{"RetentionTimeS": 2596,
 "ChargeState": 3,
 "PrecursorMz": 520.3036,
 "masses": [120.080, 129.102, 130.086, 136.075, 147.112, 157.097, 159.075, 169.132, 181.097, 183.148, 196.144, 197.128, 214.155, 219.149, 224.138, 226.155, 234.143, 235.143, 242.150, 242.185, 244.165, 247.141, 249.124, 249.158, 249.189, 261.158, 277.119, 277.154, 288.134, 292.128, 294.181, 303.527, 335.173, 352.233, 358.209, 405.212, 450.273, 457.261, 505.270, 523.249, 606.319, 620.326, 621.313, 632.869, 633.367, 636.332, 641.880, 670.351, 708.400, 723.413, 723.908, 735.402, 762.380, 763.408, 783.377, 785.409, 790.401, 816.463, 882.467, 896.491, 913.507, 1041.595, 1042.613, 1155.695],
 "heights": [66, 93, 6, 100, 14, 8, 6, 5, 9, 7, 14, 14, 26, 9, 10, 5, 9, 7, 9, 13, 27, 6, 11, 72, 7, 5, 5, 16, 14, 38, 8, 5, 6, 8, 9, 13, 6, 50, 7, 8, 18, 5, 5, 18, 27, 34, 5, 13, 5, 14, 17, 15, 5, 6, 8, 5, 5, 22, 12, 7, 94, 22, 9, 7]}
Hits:
  IYQIKPPITFNPK (confident)
Modified residues: none
Elemental formula: C76H119N17O18
Calculated monoisotopic mass: 1557.8919 Da
Mass error: -1.9 ppm
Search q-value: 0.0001
Organism: Caenorhabditis elegans
Fragment ions:
ion	m/z
imm. F	120.080
y1-H2O	129.102
y1-NH3	130.086
imm. Y	136.075
y1	147.112
QI-CO internal	214.155
y2-H2O	226.155
QI internal	242.150
IK internal	242.185
y2	244.165
TF internal	249.124
a2	249.158
b2	277.154
YQ internal	292.128
y3	358.209
b3	405.212
y8²⁺	457.261
y4	505.270
y5	606.319
y11-H2O²⁺	632.869
y11-NH3²⁺	633.367
y11²⁺	641.880
PPITFN internal	670.351
y12²⁺	723.413
y7	816.463
y8-NH3	896.491
y8	913.507
y9	1041.595

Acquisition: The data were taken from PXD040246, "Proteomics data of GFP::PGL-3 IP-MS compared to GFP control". Sample from Caenorhabditis elegans. Recorded for this sample: material: embryos; treatment: heat stress (26 °C); extract: GFP-Trap immunoprecipitation. The digest was prepared with trypsin. Tandem mass spectra were obtained on Orbitrap Exploris 480 by means of HCD fragmentation.